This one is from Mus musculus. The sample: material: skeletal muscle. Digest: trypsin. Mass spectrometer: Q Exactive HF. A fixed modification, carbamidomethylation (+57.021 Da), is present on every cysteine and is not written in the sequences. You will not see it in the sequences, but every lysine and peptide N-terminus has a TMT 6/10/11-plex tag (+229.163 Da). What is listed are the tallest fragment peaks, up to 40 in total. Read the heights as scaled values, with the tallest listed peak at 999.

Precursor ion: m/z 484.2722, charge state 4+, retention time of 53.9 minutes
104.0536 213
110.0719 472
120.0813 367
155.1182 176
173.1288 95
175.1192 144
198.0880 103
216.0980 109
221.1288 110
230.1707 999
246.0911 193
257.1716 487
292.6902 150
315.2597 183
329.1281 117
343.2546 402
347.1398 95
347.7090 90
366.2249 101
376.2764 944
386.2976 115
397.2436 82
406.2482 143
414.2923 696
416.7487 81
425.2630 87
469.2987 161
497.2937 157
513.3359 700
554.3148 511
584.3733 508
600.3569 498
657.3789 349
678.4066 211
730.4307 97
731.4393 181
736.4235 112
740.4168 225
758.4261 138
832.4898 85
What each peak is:
m/z 376.2764: y1
m/z 513.3359: y2
m/z 257.1716: y2++
m/z 584.3733: y3
m/z 292.6902: y3++
m/z 731.4393: y4
m/z 366.2249: y4++
m/z 832.4898: y5
m/z 416.7487: y5++
m/z 343.2546: b1
m/z 414.2923: b2
m/z 600.3569: b4
m/z 657.3789: b5
m/z 758.4261: b6
m/z 740.4168: b6-H2O
m/z 315.2597: a1
m/z 386.2976: a2
m/z 730.4307: a6
m/z 198.0880: internal NT-H2O
m/z 216.0980: internal NT
m/z 246.0911: internal MN
m/z 329.1281: internal MNT-H2O
m/z 347.1398: internal MNT
m/z 104.0536: M immonium
m/z 110.0719: H immonium
m/z 120.0813: F immonium
m/z 230.1707: intact tag
Possible identities:
1) LAADGTVMNTFAHK	almost certain, 99%
Mods: only the fixed ones
Molecular formula: C80[13C]8H142N20[15N]2O24S
Precursor mass error: +5.2 ppm
Explained intensity: 81%
Cleavages seen: 10 of 13
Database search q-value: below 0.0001
Measured neutral mass: 1933.060 Da